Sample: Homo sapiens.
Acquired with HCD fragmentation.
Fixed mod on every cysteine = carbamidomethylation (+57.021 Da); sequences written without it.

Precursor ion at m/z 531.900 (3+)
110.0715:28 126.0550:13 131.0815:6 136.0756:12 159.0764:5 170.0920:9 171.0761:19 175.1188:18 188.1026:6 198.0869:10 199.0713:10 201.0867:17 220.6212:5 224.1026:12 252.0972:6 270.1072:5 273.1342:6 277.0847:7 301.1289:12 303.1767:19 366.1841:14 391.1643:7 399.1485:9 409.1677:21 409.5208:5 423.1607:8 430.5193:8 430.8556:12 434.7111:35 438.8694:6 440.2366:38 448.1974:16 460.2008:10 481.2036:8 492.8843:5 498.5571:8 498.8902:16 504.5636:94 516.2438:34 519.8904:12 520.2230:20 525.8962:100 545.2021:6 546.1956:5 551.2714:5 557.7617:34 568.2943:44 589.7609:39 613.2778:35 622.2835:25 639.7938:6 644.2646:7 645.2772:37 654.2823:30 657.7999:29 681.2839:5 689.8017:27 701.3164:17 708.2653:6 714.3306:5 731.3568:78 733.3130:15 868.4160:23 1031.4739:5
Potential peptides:
* QSAEM(ox)YHYQHQR [99%]
Modified residues: oxidation on M5
Calculated monoisotopic mass: 1592.6790 Da
Share of listed intensity explained: 71%
From protein: Neural proliferation differentiation and control protein 1 (NPDC1, Q9NQX5)
Position in protein: 244-255
Organism: Homo sapiens
Observed mass: 1592.678 Da
Residues the ladder does not order: none
Fragment annotation: 175.12 = y1; 303.18 = y2; 440.24 = y3; 220.62 = y3++; 568.29 = y4; 731.36 = y5; 366.18 = y5++; 868.42 = y6; 434.71 = y6++; 1031.47 = y7; 516.24 = y7++; 589.76 = y8++; 654.28 = y9++; 689.80 = y10++; 460.20 = y10+++; 733.31 = y11++; 551.27 = y4-NH3; 714.33 = y5-NH3; 557.76 = y8-CH4SO++; 622.28 = y9-CH4SO++; 645.28 = y9-H2O++; 657.80 = y10-CH4SO++; 681.28 = y10-NH3++; 701.32 = y11-CH4SO++; 198.09 = b2-H2O; 199.07 = b2-NH3; 270.11 = b3-NH3; 399.15 = b4-NH3; 545.20 = b5-H2O; 708.27 = b6-H2O; 423.16 = b7-H2O++; 188.10 = a2; 525.90 = precursor-H2O+++; 131.08 = int. SA-CO; 159.08 = int. SA; 201.09 = int. AE; 273.13 = int. YH-CO; 277.08 = int. EM(ox); 301.13 = int. YH; 110.07 = imm. H; 136.08 = imm. Y